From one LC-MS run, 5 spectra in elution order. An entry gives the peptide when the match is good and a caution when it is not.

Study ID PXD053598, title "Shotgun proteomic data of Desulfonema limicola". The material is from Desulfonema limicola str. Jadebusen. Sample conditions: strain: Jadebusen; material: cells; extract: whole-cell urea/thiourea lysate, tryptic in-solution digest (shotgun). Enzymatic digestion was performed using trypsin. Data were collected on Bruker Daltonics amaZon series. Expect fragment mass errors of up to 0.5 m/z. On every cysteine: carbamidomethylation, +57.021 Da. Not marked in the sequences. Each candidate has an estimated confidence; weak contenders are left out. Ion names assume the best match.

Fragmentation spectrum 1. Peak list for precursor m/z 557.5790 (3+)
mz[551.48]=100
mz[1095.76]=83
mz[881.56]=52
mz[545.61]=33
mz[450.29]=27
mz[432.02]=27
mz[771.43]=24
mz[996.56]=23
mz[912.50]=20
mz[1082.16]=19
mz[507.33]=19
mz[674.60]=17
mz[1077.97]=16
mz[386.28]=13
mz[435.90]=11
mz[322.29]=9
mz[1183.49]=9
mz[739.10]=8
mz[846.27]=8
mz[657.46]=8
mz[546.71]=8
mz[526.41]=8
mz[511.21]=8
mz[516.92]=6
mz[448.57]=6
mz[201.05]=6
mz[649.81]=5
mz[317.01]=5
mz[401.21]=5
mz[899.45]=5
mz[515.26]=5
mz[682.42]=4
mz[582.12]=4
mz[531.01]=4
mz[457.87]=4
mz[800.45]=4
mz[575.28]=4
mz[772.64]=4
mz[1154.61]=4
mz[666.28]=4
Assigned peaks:
y2	322.29
y5	657.46
y6	771.43
y6++	386.28
y7++	435.90
b8	800.45
b9	899.45
b9++	450.29
b10++	507.33
b13++	674.60
b9-H2O	881.56
y9-H2O or b10-NH3	996.56
Best candidate: THSNESGSVNDGYFR selected as M+1
Match confidence: 0.75

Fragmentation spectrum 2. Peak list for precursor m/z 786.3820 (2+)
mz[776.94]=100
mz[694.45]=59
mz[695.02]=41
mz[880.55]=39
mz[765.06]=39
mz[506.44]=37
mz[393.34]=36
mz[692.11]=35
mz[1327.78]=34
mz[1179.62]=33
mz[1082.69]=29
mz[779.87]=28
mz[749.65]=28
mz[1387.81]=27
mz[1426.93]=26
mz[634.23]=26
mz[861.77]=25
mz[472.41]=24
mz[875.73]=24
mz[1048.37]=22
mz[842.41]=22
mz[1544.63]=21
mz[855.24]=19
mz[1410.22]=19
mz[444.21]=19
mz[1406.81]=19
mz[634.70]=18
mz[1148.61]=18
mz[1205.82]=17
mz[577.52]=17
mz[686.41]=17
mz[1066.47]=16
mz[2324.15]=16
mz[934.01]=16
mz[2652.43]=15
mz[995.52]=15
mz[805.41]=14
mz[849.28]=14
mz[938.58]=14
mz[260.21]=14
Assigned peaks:
y3	393.34
y4	506.44
y6	634.23
y7	749.65
y8	880.55
y10	1082.69
y13	1387.81
y13++	694.45
b7	692.11
b9	938.58
b11	1066.47
b12	1179.62
b5-H2O	472.41
b8-H2O	805.41
b11-H2O	1048.37
y5 or b6	577.52
b10 or y9	995.52
precursor-H2O++	776.94
Best candidate: AIFSASDMN[Deamidated]GALFVK
Match confidence: 0.99
Intensity explained: 54% | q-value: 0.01

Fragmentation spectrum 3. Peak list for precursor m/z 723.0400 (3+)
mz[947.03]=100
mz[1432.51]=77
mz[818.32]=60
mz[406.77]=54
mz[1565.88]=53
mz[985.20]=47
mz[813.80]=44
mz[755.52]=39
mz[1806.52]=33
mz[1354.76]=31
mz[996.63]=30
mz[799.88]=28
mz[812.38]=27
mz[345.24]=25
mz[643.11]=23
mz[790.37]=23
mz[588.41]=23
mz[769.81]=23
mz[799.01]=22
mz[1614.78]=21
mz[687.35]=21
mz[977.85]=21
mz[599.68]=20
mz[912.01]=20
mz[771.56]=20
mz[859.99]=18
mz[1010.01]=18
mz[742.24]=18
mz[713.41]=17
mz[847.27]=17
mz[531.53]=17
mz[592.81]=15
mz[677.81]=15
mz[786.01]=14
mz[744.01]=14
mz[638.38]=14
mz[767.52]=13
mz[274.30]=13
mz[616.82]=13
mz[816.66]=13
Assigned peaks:
y2	274.30
y3	345.24
y7	812.38
y7++	406.77
y13++	790.37
y14++	847.27
y16++	977.85
b5	588.41
b11	1354.76
b11++	677.81
b14++	818.32
b16++	947.03
b17++	996.63
y4 or b9++	531.53
Best candidate: LVFLDEPFTYEPLAWAVR selected as M+1
Match confidence: 0.90
Intensity explained: 41% | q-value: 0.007

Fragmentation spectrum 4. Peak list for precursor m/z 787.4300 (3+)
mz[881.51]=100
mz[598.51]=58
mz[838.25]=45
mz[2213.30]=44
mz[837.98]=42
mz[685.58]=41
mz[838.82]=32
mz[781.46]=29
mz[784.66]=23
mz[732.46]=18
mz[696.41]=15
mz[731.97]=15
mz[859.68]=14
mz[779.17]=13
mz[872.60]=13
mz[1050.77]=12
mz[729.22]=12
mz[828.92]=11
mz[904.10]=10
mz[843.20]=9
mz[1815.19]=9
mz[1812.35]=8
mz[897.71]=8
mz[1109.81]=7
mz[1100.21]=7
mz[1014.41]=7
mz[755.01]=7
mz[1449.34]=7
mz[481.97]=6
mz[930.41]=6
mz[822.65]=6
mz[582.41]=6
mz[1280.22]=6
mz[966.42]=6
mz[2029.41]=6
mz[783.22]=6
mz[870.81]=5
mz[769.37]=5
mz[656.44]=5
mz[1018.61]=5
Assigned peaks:
y6	598.51
y7	685.58
y8	784.66
y9	897.71
b13++	696.41
b14++	731.97
b16++	838.25
b17++	881.51
b18++	930.41
b21++	1050.77
b22	2213.30
b16-H2O++	828.92
b17-H2O++	872.60
precursor-H2O+++	781.46
Best candidate: EAPFLANIAMDFAAIVSPAAVLK selected as M+1
Match confidence: 0.60

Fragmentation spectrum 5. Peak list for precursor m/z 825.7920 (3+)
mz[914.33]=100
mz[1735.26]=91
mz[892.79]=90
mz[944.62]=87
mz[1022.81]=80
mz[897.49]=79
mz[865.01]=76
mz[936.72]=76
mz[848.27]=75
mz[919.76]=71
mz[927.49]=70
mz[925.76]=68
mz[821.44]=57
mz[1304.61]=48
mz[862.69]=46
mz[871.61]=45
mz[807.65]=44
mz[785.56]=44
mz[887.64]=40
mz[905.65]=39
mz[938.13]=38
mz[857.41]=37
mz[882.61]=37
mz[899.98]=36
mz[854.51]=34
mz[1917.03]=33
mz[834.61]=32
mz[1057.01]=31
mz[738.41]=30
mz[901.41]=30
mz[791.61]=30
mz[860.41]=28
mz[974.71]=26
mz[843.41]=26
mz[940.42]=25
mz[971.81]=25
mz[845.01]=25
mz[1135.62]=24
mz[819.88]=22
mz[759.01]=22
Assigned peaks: nothing assigned
Best candidate: no reliable match